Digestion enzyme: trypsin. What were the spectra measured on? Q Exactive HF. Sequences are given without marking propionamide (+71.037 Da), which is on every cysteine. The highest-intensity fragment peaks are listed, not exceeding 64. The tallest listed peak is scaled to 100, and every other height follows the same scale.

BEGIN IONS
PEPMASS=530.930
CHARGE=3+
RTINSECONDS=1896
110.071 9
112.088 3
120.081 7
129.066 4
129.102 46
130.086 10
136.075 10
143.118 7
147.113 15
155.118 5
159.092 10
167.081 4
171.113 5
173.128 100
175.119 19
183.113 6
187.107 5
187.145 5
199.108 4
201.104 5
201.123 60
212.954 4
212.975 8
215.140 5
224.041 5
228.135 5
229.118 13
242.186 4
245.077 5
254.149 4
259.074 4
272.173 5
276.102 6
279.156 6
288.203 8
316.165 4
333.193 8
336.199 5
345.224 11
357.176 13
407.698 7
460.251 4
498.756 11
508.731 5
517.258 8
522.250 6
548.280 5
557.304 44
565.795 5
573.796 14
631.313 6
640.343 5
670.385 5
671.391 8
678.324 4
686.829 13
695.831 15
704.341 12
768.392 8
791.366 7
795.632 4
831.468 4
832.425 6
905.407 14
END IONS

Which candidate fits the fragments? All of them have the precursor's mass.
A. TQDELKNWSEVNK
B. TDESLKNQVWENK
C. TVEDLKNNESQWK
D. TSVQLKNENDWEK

C = TVEDLKNNESQWK. Count the b and y ions that match: 1 for A, 1 for B, 11 for C and 1 for D.

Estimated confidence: firm
Matched peaks:
- y1-H2O, 129.102
- y1-NH3, 130.086
- y1, 147.113
- W immonium, 159.092
- a2, 173.128
- b2-H2O, 183.113
- b2, 201.123
- int. LK, 242.186
- int. ED, 245.077
- y2-NH3, 316.165
- y2, 333.193
- y8++, 517.258
- b9++, 522.250
- y4, 548.280
- y9++, 573.796
- y10++, 631.313
- y11-H2O++, 686.829
- y11++, 695.831
- y6, 791.366
- y7, 905.407
Probable second peptide in the scan: DIQM[Oxidation]PDGIR/2 at m/z 530.75, with y1 175.119, b2 229.118, y2 288.203, y3 345.224, b3 357.176, y4 460.251, y5 557.304, y6 704.341